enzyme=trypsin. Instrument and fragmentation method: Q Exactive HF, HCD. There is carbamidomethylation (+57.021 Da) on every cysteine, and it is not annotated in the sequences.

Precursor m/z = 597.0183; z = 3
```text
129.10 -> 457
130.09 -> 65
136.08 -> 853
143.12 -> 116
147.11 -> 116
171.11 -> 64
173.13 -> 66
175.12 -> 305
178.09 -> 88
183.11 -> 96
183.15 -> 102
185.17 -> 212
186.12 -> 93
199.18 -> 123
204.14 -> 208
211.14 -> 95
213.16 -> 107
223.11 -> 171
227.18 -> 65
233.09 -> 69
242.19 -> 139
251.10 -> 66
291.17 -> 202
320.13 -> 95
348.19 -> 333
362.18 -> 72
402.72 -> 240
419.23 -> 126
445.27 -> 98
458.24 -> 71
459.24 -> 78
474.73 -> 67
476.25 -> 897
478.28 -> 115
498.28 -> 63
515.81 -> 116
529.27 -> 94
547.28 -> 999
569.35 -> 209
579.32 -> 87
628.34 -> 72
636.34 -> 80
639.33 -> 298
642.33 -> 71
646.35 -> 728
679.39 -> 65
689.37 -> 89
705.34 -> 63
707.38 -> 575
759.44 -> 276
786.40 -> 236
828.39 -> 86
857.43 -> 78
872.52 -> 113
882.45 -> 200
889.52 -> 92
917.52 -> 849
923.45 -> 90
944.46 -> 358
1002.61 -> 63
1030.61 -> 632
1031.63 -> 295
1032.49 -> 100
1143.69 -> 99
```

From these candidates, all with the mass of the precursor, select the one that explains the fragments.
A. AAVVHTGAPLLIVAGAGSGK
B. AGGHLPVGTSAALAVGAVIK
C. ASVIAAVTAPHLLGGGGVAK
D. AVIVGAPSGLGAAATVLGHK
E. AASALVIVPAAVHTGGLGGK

Candidate A: AAVVHTGAPLLIVAGAGSGK. For the b and y ions, the match counts are 19 for A, 2 for B, 1 for C, 2 for D and 2 for E.

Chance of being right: 0.99
Assignments: 147.11 y1 +K, 204.14 y2 +G, 291.17 y3 +S, 348.19 y4 +G, 419.23 y5 +A, 476.25 y6 +G, 547.28 y7 +A, 646.35 y8 +V, 759.44 y9 +I, 872.52 y10 +L, 478.28 b5, 579.32 b6 +T, 636.34 b7 +G, 707.38 b8 +A, 402.72 b9++ +P, 917.52 b10 +L, 1030.61 b11 +L, 515.81 b11++, 1143.69 b12 +I, 129.10 y1-H2O, 130.09 y1-NH3, 186.12 y2-H2O, 458.24 y6-H2O, 529.27 y7-H2O, 628.34 y8-H2O, 689.37 b8-H2O, 679.39 a8, 889.52 a10, 1002.61 a11, 143.12 internal AV-CO, 171.11 internal AV, 183.15 internal PL-CO, 185.17 internal IV-CO, 199.18 internal LL-CO, 211.14 internal PL, 213.16 internal IV, 227.18 internal LL